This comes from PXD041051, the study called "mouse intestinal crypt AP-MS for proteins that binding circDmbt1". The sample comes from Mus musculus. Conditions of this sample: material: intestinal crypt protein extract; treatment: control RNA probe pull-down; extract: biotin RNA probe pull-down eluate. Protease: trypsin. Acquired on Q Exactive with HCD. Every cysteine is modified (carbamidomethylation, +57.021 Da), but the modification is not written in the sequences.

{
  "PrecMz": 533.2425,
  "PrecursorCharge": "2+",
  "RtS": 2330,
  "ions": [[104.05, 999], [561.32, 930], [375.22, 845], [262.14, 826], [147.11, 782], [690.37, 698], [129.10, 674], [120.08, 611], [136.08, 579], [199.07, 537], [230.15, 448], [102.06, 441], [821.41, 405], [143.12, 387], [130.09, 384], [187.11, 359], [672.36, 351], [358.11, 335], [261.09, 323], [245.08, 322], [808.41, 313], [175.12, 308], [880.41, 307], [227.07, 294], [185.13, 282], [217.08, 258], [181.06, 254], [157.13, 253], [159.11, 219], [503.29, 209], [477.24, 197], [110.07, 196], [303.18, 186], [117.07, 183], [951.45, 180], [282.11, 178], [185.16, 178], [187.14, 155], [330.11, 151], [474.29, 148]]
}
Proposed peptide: EDMESVLDK
Certainty: confident
Close rivals: none
PTMs: none
Molecular formula: C43H72N10O19S
Protein: Signal recognition particle receptor subunit alpha (Srpra, Q9DBG7)
Location: 334-342
Taxon: Mus musculus
Assigned peaks: [(147.11, "y1"), (262.14, "y2"), (375.22, "y3"), (474.29, "y4"), (561.32, "y5"), (690.37, "y6"), (821.41, "y7"), (245.08, "b2"), (129.10, "y1-H2O"), (130.09, "y1-NH3"), (672.36, "y6-H2O"), (227.07, "b2-H2O"), (358.11, "b3-H2O"), (102.06, "a1"), (217.08, "a2"), (159.11, "internal SV-CO"), (187.11, "internal SV"), (261.09, "internal ME"), (104.05, "imm M")]